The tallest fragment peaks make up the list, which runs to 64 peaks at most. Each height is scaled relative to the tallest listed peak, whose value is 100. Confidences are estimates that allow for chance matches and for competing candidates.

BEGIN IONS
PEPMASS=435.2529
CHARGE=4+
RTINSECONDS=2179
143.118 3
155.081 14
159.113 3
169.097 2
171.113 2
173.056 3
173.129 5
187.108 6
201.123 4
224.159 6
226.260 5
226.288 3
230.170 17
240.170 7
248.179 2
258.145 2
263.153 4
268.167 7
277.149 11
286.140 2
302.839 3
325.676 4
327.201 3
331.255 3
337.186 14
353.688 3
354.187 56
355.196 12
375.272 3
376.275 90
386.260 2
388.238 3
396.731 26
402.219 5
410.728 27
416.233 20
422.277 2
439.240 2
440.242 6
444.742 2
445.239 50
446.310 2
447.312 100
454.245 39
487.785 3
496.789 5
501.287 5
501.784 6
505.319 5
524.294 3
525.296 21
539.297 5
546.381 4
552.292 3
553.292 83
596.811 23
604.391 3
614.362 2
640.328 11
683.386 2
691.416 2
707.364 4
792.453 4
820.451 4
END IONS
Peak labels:
ion	m/z
y1	376.275
y2	447.312
y2^2	224.159
y3	546.381
b2	416.233
b3	553.292
b3^2	277.149
b4^2	325.676
b5	707.364
b5^2	354.187
b6	820.451
b6^2	410.728
b7^2	454.245
b9^2	539.297
b10^2	596.811
b7-H2O^2	445.239
b8-H2O^2	501.784
a2	388.238
a3	525.296
a6	792.453
int GL-CO	143.118
int PG	155.081
int GL	171.113
int GD	173.056
int LS-CO	173.129
int LS	201.123
int GLS	258.145
int PGL	268.167
int IGD	286.140
int PGLS	355.196
cleaved tag	230.170
Proposed peptide: (+229.16)-GEHPGLSIGDVAK(+229.16) (very high, 99%)
Chemical formula: C71[13C]8H130N18[15N]2O23; Calculated mass: 1736.9827 Da; Explained intensity: 81%; Cleavages seen: 10 of 12; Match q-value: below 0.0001; Precursor neutral mass: 1736.982 Da; Residues whose order the peaks leave open: G1-E2, I8-G9

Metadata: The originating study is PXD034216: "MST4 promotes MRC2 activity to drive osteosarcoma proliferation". Sample origin: Homo sapiens. The sample: strain: SaOS-2; material: osteosarcoma cells; tmt mix: MST4 overexpression and empty vector control, three replicates each. The digesting enzyme was trypsin. The fragmentation method was HCD, and the measurements were made on Orbitrap Fusion.